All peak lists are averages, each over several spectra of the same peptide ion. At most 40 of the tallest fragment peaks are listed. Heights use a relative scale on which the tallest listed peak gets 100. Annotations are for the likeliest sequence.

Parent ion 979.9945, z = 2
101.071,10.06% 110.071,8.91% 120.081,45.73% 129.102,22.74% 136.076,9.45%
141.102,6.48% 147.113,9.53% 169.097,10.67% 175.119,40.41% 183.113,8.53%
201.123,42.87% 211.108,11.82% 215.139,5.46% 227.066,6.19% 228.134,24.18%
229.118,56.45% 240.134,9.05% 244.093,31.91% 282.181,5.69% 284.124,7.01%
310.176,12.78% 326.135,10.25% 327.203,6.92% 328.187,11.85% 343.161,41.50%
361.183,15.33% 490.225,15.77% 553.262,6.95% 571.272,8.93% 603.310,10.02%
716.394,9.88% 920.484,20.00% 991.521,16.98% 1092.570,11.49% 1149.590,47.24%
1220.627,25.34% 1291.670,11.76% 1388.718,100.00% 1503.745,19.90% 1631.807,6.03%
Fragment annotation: {"y14": 1388.72, "b2": 229.12, "y11": 1149.59, "imm F": 120.08, "a2": 201.12, "int VQD": 343.16, "y1": 175.12, "int QD": 244.09, "y12": 1220.63, "int VQ": 228.13, "y8": 920.48, "y15": 1503.75, "y9": 991.52, "y4": 490.23, "y3": 361.18, "b3-H2O": 310.18, "b3": 328.19, "b2-H2O": 211.11, "y13": 1291.67, "y10": 1092.57, "int PA": 169.10, "imm Q": 101.07, "y5": 603.31, "y6": 716.39, "int PAA": 240.13, "b5": 571.27, "int DPA": 284.12, "b5-H2O": 553.26, "int VVQ": 327.20, "int PA-CO": 141.10, "y16": 1631.81}
Sequence: EVVQDPAAGTAGFLIEADR
Posterior probability: 0.99
Chemical formula: C85H135N23O30 | Intensity explained: 89% | Taxon: Escherichia coli

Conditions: Taxon: Escherichia coli. Method used for fragmentation: HCD.